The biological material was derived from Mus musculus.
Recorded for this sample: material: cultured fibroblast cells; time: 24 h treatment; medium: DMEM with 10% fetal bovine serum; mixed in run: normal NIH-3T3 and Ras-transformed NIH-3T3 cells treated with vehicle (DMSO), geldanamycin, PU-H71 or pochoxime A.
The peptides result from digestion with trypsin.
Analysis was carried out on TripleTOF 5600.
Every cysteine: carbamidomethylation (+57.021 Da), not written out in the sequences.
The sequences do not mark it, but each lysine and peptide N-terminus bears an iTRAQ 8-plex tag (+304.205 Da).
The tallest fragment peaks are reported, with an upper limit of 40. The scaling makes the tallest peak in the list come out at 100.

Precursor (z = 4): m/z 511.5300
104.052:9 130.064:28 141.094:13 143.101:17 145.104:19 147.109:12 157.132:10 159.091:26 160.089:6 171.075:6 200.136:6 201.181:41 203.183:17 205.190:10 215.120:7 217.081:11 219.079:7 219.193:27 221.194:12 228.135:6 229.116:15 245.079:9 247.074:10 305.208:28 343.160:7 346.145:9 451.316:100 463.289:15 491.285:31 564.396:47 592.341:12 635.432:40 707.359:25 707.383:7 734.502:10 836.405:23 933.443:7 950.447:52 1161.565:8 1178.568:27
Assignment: WTDENIDMVALK [99%]
Calculated mass: 2042.0968 Da; Precursor mass error: -2.9 ppm; Share of listed intensity explained: 63%; Bond coverage: 10 of 11; From protein: Cytoplasmic dynein 1 heavy chain 1 (Dync1h1, Q9JHU4); Residues: 2843-2854; Species: Mus musculus
Peak annotations: y1 = 451.32, b5 = 950.45, y2 = 564.40, y3 = 635.43, b1 = 491.29, b7 = 1178.57, immonium W = 159.09, b3 = 707.36, b4 = 836.41, a1 = 463.29, int(ID) = 229.12, b2 = 592.34, int(TD) = 217.08, int(DM) = 247.07, y4 = 734.50, immonium M = 104.05, int(DM-CO) = 219.08, b5-NH3 = 933.44, int(NID) = 343.16, int(NI) = 228.14, int(NI-CO) = 200.14